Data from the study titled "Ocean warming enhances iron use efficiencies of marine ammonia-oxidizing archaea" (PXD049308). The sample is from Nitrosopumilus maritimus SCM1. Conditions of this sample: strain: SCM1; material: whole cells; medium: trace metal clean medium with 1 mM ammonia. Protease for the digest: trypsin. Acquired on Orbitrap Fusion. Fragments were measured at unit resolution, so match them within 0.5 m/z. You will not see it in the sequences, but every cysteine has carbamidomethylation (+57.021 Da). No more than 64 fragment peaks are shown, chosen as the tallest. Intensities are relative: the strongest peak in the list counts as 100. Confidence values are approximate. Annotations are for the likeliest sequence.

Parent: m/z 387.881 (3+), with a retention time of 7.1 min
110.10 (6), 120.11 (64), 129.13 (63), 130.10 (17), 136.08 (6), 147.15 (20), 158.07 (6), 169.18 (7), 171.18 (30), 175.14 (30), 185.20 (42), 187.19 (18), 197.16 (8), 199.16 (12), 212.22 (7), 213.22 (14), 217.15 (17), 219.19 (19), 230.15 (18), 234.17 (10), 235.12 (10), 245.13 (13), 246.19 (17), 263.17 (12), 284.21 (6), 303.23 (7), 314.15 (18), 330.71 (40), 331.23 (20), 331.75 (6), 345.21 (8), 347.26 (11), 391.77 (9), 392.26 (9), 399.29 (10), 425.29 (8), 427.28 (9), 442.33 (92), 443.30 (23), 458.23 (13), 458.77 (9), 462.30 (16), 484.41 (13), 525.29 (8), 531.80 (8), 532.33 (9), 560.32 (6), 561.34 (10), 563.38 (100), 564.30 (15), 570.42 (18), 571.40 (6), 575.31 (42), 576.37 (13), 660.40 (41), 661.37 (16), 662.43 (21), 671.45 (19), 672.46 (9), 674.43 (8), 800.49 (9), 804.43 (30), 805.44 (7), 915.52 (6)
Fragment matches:
* 175.14 = y1 +R
* 246.19 = y2 +A
* 345.21 = y3 +V
* 442.33 = y4 +P
* 570.42 = y5 +K
* 671.45 = y6 +T
* 800.49 = y7 +E
* 915.52 = y8 +D
* 458.23 = y8++
* 531.80 = y9++ +F
* 158.07 = y1-NH3
* 425.29 = y4-NH3
* 391.77 = y7-H2O++
* 219.19 = a2
* 120.11 = imm(F)
* 443.30 = y4 13C
* 571.40 = y5 13C
* 672.46 = y6 13C
Candidates, best first:
- VFDETKPVAR, 99%
Chemical formula: C52H84N14O16; Calculated mass: 1160.6190 Da; Matched intensity: 30%; Protein: Mg2 transporter protein CorA family protein (Nmar_0303, A9A415); Taxon: Nitrosopumilus maritimus; Neutral mass: 1160.621 Da; Order not fixed by the main ion series: none